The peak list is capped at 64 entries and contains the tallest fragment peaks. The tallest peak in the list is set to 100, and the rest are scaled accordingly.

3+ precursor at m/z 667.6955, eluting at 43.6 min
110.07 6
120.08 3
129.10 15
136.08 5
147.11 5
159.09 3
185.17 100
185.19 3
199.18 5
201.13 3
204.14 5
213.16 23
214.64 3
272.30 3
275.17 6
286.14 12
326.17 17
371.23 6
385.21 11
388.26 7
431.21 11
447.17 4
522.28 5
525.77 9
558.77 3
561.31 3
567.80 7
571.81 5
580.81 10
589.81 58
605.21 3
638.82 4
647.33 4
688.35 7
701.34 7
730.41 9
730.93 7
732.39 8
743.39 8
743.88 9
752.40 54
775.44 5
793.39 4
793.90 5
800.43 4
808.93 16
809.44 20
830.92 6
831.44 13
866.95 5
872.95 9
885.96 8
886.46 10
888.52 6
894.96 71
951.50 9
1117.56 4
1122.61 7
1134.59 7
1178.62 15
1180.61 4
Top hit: VIGDIPLDPLVVTQDLAGK + a calcium ion in place of two protons (+37.947 Da) (site open)
Probability correct: 90%
From protein: CobQ/CobB/MinD/ParA nucleotide binding domain protein (DEACI_0223, A0A8S0X144) | Position in protein: 209-227 | Neutral mass: 2000.065 Da
Fragment matches:
* 185.17 = a2
* 894.96 = y17(2+)
* 589.81 = y11(2+)
* 752.40 = y14(2+)
* 213.16 = b2
* 809.44 = y15(2+) 13C
* 326.17 = internal DIP
* 808.93 = y15(2+)
* 1178.62 = y11
* 129.10 = y1-H2O
* 286.14 = internal IGD
* 385.21 = b4
* 580.81 = y11-H2O(2+)
* 886.46 = y17-NH3(2+)
* 743.88 = y14-NH3(2+)
* 951.50 = y18(2+)
* 885.96 = y17-H2O(2+)
* 743.39 = y14-H2O(2+)
* 388.26 = y4
* 371.23 = y4-NH3
* 275.17 = y3
* 147.11 = y1
* 204.14 = y2
* 647.33 = y12(2+)
* 800.43 = y15-NH3(2+)
* 638.82 = y12-NH3(2+)

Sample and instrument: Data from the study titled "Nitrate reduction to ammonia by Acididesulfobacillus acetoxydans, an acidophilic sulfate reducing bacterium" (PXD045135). Source organism: Acididesulfobacillus acetoxydans. The peptides come from proteins digested with trypsin. MS/MS on Orbitrap Exploris 480, fragmentation by HCD.